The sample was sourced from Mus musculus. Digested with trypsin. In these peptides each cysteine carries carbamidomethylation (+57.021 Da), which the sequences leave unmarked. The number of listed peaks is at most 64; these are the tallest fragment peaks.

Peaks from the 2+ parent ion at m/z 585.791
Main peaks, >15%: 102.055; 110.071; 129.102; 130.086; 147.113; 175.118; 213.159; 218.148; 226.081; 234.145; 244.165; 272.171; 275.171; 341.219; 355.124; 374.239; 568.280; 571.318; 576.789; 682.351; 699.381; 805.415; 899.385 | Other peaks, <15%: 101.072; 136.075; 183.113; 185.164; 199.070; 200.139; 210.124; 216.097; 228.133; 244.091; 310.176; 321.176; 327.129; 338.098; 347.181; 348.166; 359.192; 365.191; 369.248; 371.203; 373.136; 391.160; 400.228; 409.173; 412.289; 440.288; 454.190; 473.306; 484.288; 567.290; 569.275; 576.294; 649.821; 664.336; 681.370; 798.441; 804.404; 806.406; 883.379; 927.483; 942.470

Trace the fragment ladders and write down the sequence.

Precursor m/z = 585.791, charge = 2+, neutral mass = 1169.567 Da.

y series, C-terminal residue first, counted from water plus a proton (19.018):
y1 147.113: +128.095 = K
y2 234.145: +87.032 = S
y3 371.203: +137.058 = H
y4 484.288: +113.085 = L/I
y5 571.318: +87.030 = S
y6 699.381: +128.063 = Q
y7 798.441: +99.060 = V
y8 927.483: +129.042 = E
From the final y ion to the whole peptide (MH+): 243.09 = a gap, perhaps D + Q, or E + N, or G + W

b ladder (N-terminus first), start = proton (1.007):
b2 244.091: +243.084 = a gap, perhaps D + Q, or E + N, or G + W
b3 373.136: +129.045 = E

Result: {243.084}EVQSLHSK, incomplete where a mass is shown. L stands for leucine or isoleucine, which have the same mass.

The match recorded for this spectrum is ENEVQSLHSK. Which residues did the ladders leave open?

243.084: EN, 243.086 by calculation
The whole peptide comes to 1169.568 Da, against 1169.567 measured.

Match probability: 99%
Explained peaks: 147.113 [y1] | 234.145 [y2] | 371.203 [y3] | 484.288 [y4] | 571.318 [y5] | 699.381 [y6] | 798.441 [y7] | 927.483 [y8] | 244.091 [b2] | 373.136 [b3] | 129.102 [y1-H2O] | 130.086 [y1-NH3] | 681.370 [y6-H2O] | 682.351 [y6-NH3] | 226.081 [b2-H2O] | 355.124 [b3-H2O] | 454.190 [b4-H2O] | 102.055 [a1] | 216.097 [a2] | 576.789 [parent-H2O++] | 101.072 [imm Q] | 110.071 [imm H]